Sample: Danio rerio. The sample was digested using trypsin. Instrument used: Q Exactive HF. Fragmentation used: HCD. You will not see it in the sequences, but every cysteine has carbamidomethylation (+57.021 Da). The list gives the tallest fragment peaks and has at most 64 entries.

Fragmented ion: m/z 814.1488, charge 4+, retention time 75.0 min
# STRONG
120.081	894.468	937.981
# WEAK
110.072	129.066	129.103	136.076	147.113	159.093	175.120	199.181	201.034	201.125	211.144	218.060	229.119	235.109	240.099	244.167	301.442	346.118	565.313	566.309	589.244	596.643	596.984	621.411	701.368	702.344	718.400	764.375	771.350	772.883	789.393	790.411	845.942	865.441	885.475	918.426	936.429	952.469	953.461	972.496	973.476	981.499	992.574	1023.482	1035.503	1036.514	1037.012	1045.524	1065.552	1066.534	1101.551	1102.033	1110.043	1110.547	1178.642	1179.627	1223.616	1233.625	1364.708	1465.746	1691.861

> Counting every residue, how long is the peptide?
It has 29 residues.

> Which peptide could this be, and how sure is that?
GCQGSVLSFVEQSSPPQTWLLYSHPSHPK (high)

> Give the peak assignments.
[(110.072, "H immonium"), (120.081, "F immonium"), (129.103, "y1-H2O"), (136.076, "Y immonium"), (147.113, "y1"), (159.093, "W immonium"), (201.125, "int. LS"), (218.060, "b2"), (229.119, "int. VE"), (235.109, "int. SF"), (244.167, "y2"), (346.118, "b3"), (565.313, "y5"), (589.244, "b6"), (596.643, "y15 3+"), (771.350, "b8-H2O"), (789.393, "y7"), (845.942, "y14 2+"), (885.475, "y15-H2O 2+"), (894.468, "y15 2+"), (918.426, "b9-H2O"), (936.429, "b9"), (937.981, "y16 2+"), (952.469, "y8"), (972.496, "y17-H2O 2+"), (981.499, "y17 2+"), (1035.503, "b10"), (1036.514, "b28 3+"), (1037.012, "y18-NH3 2+"), (1045.524, "y18 2+"), (1065.552, "y9"), (1101.551, "y19-NH3 2+"), (1110.043, "y19 2+"), (1110.547, "y19 2+ isotope"), (1178.642, "y10"), (1364.708, "y11"), (1465.746, "y12")]

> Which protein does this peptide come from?
Sialidase 3 (Membrane sialidase), tandem duplicate 3 isoform X1 (neu3.3, A0AC58I963), residues 302 to 330.

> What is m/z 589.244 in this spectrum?
m/z 589.244 is b6: the first 6 residues (GCQGSV), charge 1+.